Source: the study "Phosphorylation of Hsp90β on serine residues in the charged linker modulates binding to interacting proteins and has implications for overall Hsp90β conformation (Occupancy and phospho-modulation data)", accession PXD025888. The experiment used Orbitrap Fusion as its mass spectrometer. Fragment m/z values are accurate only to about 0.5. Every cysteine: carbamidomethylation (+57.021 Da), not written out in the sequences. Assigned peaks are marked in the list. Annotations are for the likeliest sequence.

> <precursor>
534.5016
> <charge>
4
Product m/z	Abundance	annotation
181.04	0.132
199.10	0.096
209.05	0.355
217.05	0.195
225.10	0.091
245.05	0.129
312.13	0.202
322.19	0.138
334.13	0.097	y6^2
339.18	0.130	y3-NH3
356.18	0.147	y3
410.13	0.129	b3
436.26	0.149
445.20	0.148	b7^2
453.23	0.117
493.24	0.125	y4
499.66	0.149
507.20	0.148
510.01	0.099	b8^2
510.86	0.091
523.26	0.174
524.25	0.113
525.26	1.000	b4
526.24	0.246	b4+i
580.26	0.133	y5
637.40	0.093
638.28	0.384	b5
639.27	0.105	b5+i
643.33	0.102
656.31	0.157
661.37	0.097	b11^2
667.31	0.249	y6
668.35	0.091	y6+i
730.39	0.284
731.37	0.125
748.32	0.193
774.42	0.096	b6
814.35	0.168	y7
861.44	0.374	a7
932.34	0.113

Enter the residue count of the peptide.
Residues: 18.

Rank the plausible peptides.
#1 R[Label:13C(6)15N(4)]QDDIK[Label:13C(6)15N(2)]DESSEFSSHSNK[Label:13C(6)15N(2)] (near certain)

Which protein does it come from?
PAX3- and PAX7-binding protein 1 (PAXBP1, Q9Y5B6), residues 487 to 504.

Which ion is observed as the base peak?
Ion b4 is the peak at m/z 525.26: the first 4 residues (RQDD), charge 1+.

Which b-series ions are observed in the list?
b3, b4, b5, b6, b7, b8 and b11.